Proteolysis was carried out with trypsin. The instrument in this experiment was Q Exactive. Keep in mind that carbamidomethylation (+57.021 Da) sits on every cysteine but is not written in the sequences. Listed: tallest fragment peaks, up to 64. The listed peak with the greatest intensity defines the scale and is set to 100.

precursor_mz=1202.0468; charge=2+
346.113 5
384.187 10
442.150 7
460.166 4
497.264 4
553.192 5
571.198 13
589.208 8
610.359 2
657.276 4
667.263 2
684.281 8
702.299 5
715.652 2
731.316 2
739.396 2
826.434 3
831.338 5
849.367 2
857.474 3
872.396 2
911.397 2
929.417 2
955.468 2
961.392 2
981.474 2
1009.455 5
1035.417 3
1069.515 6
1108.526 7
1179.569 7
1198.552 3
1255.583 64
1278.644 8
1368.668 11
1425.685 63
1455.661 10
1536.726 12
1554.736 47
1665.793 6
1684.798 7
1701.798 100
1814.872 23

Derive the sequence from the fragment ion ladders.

Precursor record: m/z 1202.0468 | charge 2+ | neutral mass 2402.079 Da.

y ladder, read from the C-terminal end, beginning with water plus a proton (19.018):
y ion 384.187: +365.169 = an unread stretch
y ion 497.264: +113.077 = L/I
y ion 610.359: +113.095 = L/I
y ion 739.396: +129.037 = E
y ion 826.434: +87.038 = S
y ion 955.468: +129.034 = E
y ion 1069.515: +114.047 = N
y ion 1198.552: +129.037 = E
y ion 1255.583: +57.031 = G
y ion 1368.668: +113.085 = L/I
y ion 1425.685: +57.017 = G
y ion 1554.736: +129.051 = E
y ion 1701.798: +147.062 = F
y ion 1814.872: +113.074 = L/I
Spacing between the final y ion and MH+: 588.21 = an unread stretch

The b ions, taken from the N-terminus, build up from a proton (1.007):
b ion 460.166: +459.159 = an unread stretch
b ion 589.208: +129.042 = E
b ion 702.299: +113.091 = L/I
b ion 849.367: +147.068 = F
b ion 1035.417: +186.050 = perhaps A + D, or E + G (order unknown)

What the steps support is [459.159 Da]ELFEGLGENESELL[365.169 Da]; they leave the rest open. Any L could be I.

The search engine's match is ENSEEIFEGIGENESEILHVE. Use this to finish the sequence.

The gap of 459.159 is ENSE, calculated 459.160.
The gap of 365.169 is HVE, calculated 365.170.
The whole peptide comes to 2402.076 Da, against 2402.079 measured.

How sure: 99%
Peak assignments: 384.187 [y3 +HVE]; 497.264 [y4 +L]; 610.359 [y5 +I]; 739.396 [y6 +E]; 826.434 [y7 +S]; 955.468 [y8 +E]; 1069.515 [y9 +N]; 1198.552 [y10 +E]; 1255.583 [y11 +G]; 1368.668 [y12 +I]; 1425.685 [y13 +G]; 1554.736 [y14 +E]; 1701.798 [y15 +F]; 1814.872 [y16 +I]; 460.166 [b4]; 589.208 [b5 +E]; 702.299 [b6 +I]; 849.367 [b7 +F]; 1035.417 [b9 +EG]; 1536.726 [y14-H2O]; 1684.798 [y15-NH3]; 442.150 [b4-H2O]; 571.198 [b5-H2O]; 684.281 [b6-H2O]; 831.338 [b7-H2O]; 961.392 [b8-NH3]